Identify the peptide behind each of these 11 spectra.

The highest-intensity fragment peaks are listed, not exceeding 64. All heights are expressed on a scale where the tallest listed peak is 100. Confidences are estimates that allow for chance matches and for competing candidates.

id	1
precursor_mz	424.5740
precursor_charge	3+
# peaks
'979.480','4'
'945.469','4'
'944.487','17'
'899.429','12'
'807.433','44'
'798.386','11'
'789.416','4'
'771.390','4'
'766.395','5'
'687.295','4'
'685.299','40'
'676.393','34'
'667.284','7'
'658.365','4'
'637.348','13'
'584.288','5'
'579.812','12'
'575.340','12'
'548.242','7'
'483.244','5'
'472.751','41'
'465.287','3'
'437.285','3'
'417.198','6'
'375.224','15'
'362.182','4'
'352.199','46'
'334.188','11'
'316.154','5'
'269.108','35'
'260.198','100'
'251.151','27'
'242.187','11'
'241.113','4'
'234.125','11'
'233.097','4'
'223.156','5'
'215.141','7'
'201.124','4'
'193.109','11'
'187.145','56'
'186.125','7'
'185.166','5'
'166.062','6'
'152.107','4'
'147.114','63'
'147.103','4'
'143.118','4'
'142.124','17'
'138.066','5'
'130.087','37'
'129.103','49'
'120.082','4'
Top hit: ITLHMTSLDLK, probability 99%
PTMs: none; Calculated monoisotopic mass: 1270.6955 Da; Backbone bonds with an ion: 9 of 10; From protein: Aspartyl protease AED3 (AED3, O04496); Protein positions: 378-388; Organism: Arabidopsis thaliana; Order taken from the database: S7-L8
Annotated peaks: 260.198 (y2), 147.114 (y1), 187.145 (a2), 129.103 (y1-H2O), 352.199 (int. TLH), 807.433 (y7), 472.751 (y8++), 130.087 (y1-NH3), 269.108 (int. HM), 676.393 (y6), 251.151 (int. LH), 944.487 (y8), 375.224 (y3), 579.812 (y10++), 575.340 (y5), 242.187 (y2-H2O), 334.188 (int. TLH-H2O), 215.141 (b2), 417.198 (int. TSLD), 483.244 (int. TLHM), 316.154 (int. SLD), 223.156 (int. LH-CO), 766.395 (b7-H2O), 241.113 (int. HM-CO), 201.124 (int. SL), 233.097 (int. MT), 789.416 (y7-H2O), 465.287 (b4)

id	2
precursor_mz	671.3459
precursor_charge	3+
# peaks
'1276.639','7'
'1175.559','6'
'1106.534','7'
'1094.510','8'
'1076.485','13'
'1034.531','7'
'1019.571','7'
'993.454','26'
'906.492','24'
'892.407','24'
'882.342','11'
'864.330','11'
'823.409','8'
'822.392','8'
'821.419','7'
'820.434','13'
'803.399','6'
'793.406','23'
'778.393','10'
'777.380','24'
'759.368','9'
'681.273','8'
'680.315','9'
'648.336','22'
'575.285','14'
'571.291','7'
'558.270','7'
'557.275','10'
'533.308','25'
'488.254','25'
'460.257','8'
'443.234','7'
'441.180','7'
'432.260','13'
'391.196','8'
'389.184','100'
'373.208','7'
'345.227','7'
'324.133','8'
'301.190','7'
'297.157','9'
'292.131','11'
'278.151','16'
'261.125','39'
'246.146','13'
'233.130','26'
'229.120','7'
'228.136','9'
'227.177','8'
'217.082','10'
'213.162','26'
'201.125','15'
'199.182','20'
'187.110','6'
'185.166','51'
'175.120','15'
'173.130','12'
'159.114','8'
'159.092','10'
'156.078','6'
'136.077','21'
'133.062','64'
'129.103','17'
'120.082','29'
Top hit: ILDAHWGLLTDEDTSGLR, probability 99%
PTMs: none; Calculated monoisotopic mass: 2011.0011 Da; Backbone bonds with an ion: 12 of 17; Order taken from the database: D3-W6, G16-L17
Annotated peaks: 993.454 (y9), 533.308 (y5), 892.407 (y8), 777.380 (y7), 906.492 (b8), 793.406 (b7), 648.336 (y6), 199.182 (a2), 175.120 (y1), 432.260 (y4), 159.092 (Imm-W), 759.368 (y7-H2O), 227.177 (b2), 324.133 (int. DAH), 1019.571 (b9), 1106.534 (y10), 1276.639 (y12), 345.227 (y3)

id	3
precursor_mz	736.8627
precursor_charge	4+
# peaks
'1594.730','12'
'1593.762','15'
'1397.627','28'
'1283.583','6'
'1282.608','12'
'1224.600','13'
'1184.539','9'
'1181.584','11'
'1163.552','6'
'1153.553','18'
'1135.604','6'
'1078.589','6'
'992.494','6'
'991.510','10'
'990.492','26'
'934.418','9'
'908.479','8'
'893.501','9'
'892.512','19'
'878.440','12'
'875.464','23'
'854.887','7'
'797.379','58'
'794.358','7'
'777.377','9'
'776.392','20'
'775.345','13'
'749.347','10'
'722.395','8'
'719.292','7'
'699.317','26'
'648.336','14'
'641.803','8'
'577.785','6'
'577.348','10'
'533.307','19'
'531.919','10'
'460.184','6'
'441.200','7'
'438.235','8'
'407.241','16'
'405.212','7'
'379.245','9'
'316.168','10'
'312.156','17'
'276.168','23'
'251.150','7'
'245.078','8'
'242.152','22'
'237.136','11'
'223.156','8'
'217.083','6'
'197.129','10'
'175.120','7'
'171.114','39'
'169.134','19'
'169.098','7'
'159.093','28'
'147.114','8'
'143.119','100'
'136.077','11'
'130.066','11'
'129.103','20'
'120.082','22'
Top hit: GIAVVHPAFWGTDPVDEYDVQDKETR, probability 99%
PTMs: none; Calculated monoisotopic mass: 2943.4039 Da; Backbone bonds with an ion: 19 of 25; Order taken from the database: G1-I2, V4-H6, P7-F9, P14-V15
Annotated peaks: 143.119 (a2), 797.379 (y13++), 171.114 (b2), 1397.627 (y11), 159.093 (Imm-W), 699.317 (y11++), 990.492 (y8), 875.464 (y7), 276.168 (y2), 120.082 (Imm-F), 242.152 (b3), 776.392 (y6), 892.512 (b9), 169.134 (int. PV-CO), 533.307 (y4), 1153.553 (y9), 312.156 (int. DPV), 407.241 (int. AVVH), 1593.762 (y13), 648.336 (y5), 1282.608 (y10), 237.136 (int. VH), 136.077 (Imm-Y), 531.919 (y13+++), 197.129 (int. PV), 316.168 (int. PAF), 577.348 (b6), 1184.539 (y20++), 245.078 (int. DE), 438.235 (y7++), 641.803 (y10++), 169.098 (int. PA), 719.292 (int. PVDEYD), 405.212 (y3), 854.887 (y14++), 441.200 (int. PVDE), 175.120 (y1), 217.083 (int. TD), 460.184 (int. WGTD), 1135.604 (b11), 1078.589 (b10)

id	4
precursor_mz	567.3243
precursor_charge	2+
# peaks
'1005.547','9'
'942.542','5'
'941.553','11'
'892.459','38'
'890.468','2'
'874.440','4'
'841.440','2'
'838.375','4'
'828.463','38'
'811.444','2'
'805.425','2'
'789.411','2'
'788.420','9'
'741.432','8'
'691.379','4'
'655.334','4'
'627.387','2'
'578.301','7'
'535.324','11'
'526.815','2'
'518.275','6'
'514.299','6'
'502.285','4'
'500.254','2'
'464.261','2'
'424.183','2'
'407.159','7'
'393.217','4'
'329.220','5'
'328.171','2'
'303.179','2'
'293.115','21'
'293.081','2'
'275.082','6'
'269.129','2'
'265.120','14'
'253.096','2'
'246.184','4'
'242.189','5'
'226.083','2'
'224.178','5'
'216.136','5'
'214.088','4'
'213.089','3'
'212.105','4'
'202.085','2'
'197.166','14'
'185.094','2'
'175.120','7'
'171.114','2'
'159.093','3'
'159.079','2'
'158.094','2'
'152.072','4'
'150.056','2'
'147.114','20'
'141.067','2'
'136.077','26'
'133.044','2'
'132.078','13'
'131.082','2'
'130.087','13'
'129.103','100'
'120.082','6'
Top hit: KISNINAM[Oxidation]VK, probability 99%
PTMs: oxidation on M8; Calculated monoisotopic mass: 1132.6274 Da; Backbone bonds with an ion: 9 of 9; Order taken from the database: none
Annotated peaks: 129.103 (y1-H2O), 892.459 (y8), 828.463 (y8-CH4SO), 147.114 (y1), 130.087 (y1-NH3), 941.553 (y9-CH4SO), 535.324 (precursor-CH4SO++), 1005.547 (y9), 741.432 (b7), 578.301 (y5), 514.299 (y5-CH4SO), 242.189 (b2), 224.178 (b2-H2O), 329.220 (b3), 246.184 (y2), 691.379 (y6), 393.217 (y3), 874.440 (y8-H2O), 805.425 (y7), 627.387 (y6-CH4SO), 464.261 (y4)

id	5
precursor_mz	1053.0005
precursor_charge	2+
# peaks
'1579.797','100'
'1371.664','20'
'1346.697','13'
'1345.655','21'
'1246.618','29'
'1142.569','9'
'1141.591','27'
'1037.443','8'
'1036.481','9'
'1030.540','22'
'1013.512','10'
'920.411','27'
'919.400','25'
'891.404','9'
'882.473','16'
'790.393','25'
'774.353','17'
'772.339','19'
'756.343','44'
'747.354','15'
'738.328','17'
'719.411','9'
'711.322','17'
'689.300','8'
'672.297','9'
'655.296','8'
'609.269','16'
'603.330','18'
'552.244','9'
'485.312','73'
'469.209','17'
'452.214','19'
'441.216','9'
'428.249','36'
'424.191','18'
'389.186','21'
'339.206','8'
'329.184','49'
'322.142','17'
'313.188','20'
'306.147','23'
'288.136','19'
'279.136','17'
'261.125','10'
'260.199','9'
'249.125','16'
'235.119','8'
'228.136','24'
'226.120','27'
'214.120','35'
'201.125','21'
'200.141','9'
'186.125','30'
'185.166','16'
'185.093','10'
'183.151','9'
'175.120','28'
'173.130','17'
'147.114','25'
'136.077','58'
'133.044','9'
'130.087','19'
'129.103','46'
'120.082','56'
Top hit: NVVC[Carbamidomethyl]NFTEGAMYSFPQIK, probability 99%
PTMs: carbamidomethylation on C4; Calculated monoisotopic mass: 2103.9758 Da; Backbone bonds with an ion: 10 of 17; Order taken from the database: N1-V2, C4-F6, T7-E8, G9-A10, S13-F14, P15-Q16
Annotated peaks: 485.312 (y4), 136.077 (Imm-Y), 120.082 (Imm-F), 129.103 (y1-H2O), 214.120 (b2), 186.125 (a2), 1141.591 (y10), 147.114 (y1), 313.188 (b3), 1371.664 (y12), 130.087 (y1-NH3), 882.473 (y7), 1013.512 (y8), 719.411 (y6), 260.199 (y2), 133.044 (Imm-C(cam)), 339.206 (int. PQI)

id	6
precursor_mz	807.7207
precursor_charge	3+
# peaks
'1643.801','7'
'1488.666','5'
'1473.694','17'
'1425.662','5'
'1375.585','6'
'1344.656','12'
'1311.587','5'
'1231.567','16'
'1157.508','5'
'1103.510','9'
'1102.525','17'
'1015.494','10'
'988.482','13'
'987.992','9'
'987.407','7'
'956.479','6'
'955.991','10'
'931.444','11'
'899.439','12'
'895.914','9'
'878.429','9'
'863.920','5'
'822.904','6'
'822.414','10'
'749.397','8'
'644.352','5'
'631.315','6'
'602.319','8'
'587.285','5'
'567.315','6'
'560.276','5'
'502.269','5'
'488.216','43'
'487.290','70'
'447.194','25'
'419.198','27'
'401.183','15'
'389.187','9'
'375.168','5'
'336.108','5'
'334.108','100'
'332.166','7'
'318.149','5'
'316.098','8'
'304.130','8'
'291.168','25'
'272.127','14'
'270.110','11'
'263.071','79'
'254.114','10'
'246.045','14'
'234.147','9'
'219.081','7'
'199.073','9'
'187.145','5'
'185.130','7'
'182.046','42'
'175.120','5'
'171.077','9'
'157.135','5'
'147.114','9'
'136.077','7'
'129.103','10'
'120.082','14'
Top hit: DM[Oxidation]AIIAM[Oxidation]GIEIESHEFDPVGSK, probability 99%
PTMs: oxidation on M2 and oxidation on M7; Calculated monoisotopic mass: 2420.1240 Da; Backbone bonds with an ion: 18 of 21; From protein: Glutathione S-transferase F6 (GSTF6, P42760); Protein positions: 92-113; Organism: Arabidopsis thaliana; Order taken from the database: D1-M2, G8-I9, P18-V19
Annotated peaks: 334.108 (b3), 263.071 (b2), 487.290 (y5), 419.198 (a4), 291.168 (y3), 447.194 (b4), 1473.694 (y13), 1102.525 (y10), 1231.567 (y11), 120.082 (Imm-F), 899.439 (y17-CH4SO++), 1344.656 (y12), 931.444 (y17++), 270.110 (b3-CH4SO), 1015.494 (y9), 822.414 (y15++), 955.991 (y18-CH4SO++), 129.103 (y1-H2O), 878.429 (y8), 987.992 (y18++), 147.114 (y1), 234.147 (y2), 199.073 (b2-CH4SO), 389.187 (int. IAM[Oxidation]G), 895.914 (y16++), 749.397 (y7), 602.319 (y6), 316.098 (b3-H2O), 1643.801 (y15), 185.130 (int. AI), 219.081 (int. M[Oxidation]A), 332.166 (int. M[Oxidation]AI), 567.315 (b6-CH4SO), 631.315 (b6), 157.135 (int. AI-CO), 318.149 (int. M[Oxidation]GI), 863.920 (y16-CH4SO++), 560.276 (b5)

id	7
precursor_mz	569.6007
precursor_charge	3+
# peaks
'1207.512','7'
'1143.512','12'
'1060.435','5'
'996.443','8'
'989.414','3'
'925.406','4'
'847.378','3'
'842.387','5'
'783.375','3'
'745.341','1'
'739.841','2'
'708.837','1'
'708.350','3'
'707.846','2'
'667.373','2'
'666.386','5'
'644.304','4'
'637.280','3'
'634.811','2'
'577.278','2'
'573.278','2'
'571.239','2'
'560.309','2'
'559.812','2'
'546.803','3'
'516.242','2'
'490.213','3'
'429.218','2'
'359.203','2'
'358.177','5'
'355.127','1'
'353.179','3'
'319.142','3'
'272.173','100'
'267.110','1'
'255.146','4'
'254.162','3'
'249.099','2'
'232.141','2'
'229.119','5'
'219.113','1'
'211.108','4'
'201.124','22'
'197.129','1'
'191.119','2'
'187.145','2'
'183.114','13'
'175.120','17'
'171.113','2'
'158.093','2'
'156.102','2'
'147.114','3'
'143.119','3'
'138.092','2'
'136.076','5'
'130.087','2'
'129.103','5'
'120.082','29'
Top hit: EVFAM[Oxidation]RDPTQEDPR, probability 99%
PTMs: oxidation on M5; Calculated monoisotopic mass: 1705.7730 Da; Backbone bonds with an ion: 6 of 13; Order taken from the database: E1-V2, F3-P8, E11-D12
Annotated peaks: 272.173 (y2), 120.082 (Imm-F), 201.124 (a2), 175.120 (y1), 229.119 (b2), 358.177 (b3-H2O), 255.146 (y2-NH3), 644.304 (y5), 211.108 (b2-H2O), 847.378 (b7-H2O), 708.350 (y12-CH4SO++ 13C), 490.213 (int. AM[Oxidation]RD), 254.162 (y2-H2O), 739.841 (y12++), 158.093 (y1-NH3), 571.239 (int. PTQED), 429.218 (b4-H2O), 707.846 (y12-CH4SO++), 191.119 (int. FA-CO), 516.242 (y4), 219.113 (int. FA), 745.341 (y6)

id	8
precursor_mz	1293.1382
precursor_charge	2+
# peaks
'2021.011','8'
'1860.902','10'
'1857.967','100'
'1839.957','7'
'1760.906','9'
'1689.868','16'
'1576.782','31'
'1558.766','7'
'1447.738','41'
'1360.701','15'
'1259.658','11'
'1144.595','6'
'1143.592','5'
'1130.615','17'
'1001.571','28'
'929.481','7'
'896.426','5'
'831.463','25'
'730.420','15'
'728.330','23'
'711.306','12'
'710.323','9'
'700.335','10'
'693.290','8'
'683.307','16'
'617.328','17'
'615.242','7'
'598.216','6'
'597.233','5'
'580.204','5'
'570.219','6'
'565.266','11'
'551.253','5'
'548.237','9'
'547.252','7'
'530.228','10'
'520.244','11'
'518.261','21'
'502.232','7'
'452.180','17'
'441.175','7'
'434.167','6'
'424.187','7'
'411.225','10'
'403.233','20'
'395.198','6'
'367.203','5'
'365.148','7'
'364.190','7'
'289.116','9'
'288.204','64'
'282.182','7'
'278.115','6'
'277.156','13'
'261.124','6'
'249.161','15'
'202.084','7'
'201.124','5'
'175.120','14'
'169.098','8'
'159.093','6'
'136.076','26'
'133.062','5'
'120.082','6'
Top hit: YLSSNYPALESTEEGLTLVDDLR, probability 99%
PTMs: none; Calculated monoisotopic mass: 2584.2544 Da; Backbone bonds with an ion: 19 of 22; Order taken from the database: Y1-L2, S4-N5, G15-L16
Annotated peaks: 1857.967 (y17), 288.204 (y2), 1447.738 (y13), 1576.782 (y14), 1001.571 (y9), 136.076 (Imm-Y), 831.463 (y7), 728.330 (b6), 518.261 (y4), 403.233 (y3), 452.180 (int. SSNY), 617.328 (y5), 1130.615 (y10), 1689.868 (y15), 249.161 (a2), 1360.701 (y12), 730.420 (y6), 175.120 (y1), 277.156 (b2), 711.306 (b6-NH3), 1259.658 (y11), 565.266 (b5), 411.225 (int. PALE), 700.335 (a6), 1760.906 (y16), 548.237 (b5-NH3), 710.323 (b6-H2O), 289.116 (int. SSN), 169.098 (int. PA), 2021.011 (y18), 929.481 (y17++), 282.182 (int. PAL), 547.252 (b5-H2O), 1839.957 (y17-H2O), 202.084 (int. SN), 365.148 (int. SNY), 364.190 (b3), 1558.766 (y14-H2O), 278.115 (int. NY), 261.124 (int. YP), 896.426 (b8), 201.124 (int. LS)

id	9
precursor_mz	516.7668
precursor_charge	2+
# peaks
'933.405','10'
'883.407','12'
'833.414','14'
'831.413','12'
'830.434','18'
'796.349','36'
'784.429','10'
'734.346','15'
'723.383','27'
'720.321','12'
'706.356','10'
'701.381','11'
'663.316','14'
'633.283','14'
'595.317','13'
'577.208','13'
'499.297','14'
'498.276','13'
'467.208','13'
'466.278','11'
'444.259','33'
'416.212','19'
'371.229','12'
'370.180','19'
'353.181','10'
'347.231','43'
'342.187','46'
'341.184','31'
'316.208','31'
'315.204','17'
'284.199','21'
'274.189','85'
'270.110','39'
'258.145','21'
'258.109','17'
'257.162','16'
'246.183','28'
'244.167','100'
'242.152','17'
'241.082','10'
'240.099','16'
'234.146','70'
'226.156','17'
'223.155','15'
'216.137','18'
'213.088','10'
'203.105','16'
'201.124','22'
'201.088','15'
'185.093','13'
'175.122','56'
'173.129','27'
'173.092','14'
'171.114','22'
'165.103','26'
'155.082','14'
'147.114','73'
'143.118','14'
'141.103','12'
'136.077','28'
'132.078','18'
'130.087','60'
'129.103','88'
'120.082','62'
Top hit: TTEQESLPK, probability 95%
PTMs: none; Calculated monoisotopic mass: 1031.5135 Da; Backbone bonds with an ion: 4 of 8; Order taken from the database: Q4-L7
Annotated peaks: 244.167 (y2), 129.103 (y1-H2O), 147.114 (y1), 130.087 (y1-NH3), 342.187 (y6-H2O++), 830.434 (y7), 226.156 (y2-H2O), 203.105 (b2), 185.093 (b2-H2O), 701.381 (y6)

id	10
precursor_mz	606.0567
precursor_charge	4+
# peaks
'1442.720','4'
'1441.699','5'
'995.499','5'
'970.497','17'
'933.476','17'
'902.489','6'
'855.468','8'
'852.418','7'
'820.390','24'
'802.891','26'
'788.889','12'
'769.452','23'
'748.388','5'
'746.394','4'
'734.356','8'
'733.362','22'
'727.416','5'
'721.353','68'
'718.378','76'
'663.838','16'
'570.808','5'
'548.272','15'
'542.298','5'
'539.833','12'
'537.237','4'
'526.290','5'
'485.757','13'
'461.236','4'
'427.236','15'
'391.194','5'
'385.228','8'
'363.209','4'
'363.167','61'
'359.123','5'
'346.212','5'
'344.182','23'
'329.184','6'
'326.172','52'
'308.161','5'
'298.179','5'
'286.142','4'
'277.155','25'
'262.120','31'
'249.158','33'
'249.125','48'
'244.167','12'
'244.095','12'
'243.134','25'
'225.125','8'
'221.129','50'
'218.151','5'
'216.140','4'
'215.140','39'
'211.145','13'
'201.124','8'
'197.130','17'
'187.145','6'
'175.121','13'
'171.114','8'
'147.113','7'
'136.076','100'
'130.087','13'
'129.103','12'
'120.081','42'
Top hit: KREEALQDLGADDYVIGSDQAK, probability 99%
PTMs: none; Calculated monoisotopic mass: 2420.1819 Da; Backbone bonds with an ion: 14 of 21; From protein: Cinnamyl alcohol dehydrogenase 5 (CAD5, O49482); Protein positions: 216-237; Organism: Arabidopsis thaliana; Order taken from the database: K1-L6, A11-D12, I16-G17
Annotated peaks: 136.076 (Imm-Y), 718.378 (y7), 721.353 (b13++), 802.891 (b14++), 970.497 (b8), 663.838 (b12++), 548.272 (y5), 485.757 (b8++), 130.087 (y1-NH3), 244.095 (int. GAD), 129.103 (y1-H2O), 855.468 (b7), 201.124 (y2-NH3), 147.113 (y1), 852.418 (b15++), 329.184 (y3-NH3), 218.151 (y2), 346.212 (y3), 359.123 (int. GADD), 570.808 (b10++), 542.298 (b9++), 1441.699 (b13), 727.416 (b6), 286.142 (int. DLG), 461.236 (y4)

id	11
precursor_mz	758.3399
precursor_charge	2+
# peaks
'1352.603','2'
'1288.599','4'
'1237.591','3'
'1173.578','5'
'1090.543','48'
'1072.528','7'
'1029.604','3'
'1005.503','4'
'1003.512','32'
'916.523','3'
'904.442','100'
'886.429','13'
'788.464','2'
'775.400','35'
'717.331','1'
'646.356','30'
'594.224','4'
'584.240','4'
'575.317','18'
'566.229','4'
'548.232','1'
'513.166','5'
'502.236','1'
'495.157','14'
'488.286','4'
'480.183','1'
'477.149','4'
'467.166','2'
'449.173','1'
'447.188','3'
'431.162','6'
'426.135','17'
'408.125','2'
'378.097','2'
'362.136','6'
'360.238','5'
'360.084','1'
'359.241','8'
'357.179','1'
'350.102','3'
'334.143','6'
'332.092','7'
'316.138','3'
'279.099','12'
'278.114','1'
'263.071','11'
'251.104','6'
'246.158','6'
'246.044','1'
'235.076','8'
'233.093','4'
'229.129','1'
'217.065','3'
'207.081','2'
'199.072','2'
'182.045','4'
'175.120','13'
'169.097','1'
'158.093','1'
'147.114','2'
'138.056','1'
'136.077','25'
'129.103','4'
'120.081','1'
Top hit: YDM[Oxidation]SVEEASELAR, probability 99%
PTMs: oxidation on M3; Calculated monoisotopic mass: 1514.6559 Da; Backbone bonds with an ion: 12 of 12; Order taken from the database: none
Annotated peaks: 904.442 (y8), 1090.543 (y10), 775.400 (y7), 1003.512 (y9), 646.356 (y6), 136.077 (Imm-Y), 575.317 (y5), 426.135 (b3), 495.157 (b4-H2O), 175.120 (y1), 886.429 (y8-H2O), 279.099 (b2), 263.071 (int. DM[Oxidation]), 359.241 (y3), 235.076 (int. M[Oxidation]S), 1072.528 (y10-H2O), 332.092 (int. DM[Oxidation]S-H2O), 362.136 (b3-CH4SO), 246.158 (y2), 251.104 (a2), 334.143 (int. M[Oxidation]SV), 1173.578 (y11-CH4SO), 513.166 (b4), 594.224 (b5-H2O), 488.286 (y4), 217.065 (int. M[Oxidation]S-H2O), 350.102 (int. DM[Oxidation]S), 1237.591 (y11), 207.081 (int. M[Oxidation]S-CO), 1352.603 (y12), 408.125 (b3-H2O), 158.093 (y1-NH3), 449.173 (int. DM[Oxidation]SV), 229.129 (y2-NH3)

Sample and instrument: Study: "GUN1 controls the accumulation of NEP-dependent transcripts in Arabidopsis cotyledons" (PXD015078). Sample organism: Arabidopsis thaliana. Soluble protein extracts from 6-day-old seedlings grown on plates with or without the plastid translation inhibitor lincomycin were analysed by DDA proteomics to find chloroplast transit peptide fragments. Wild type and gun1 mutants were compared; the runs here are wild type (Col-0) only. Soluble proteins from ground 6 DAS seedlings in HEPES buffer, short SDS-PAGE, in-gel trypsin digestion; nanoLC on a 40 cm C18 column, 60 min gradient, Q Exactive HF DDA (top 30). Protein digestion was performed with trypsin.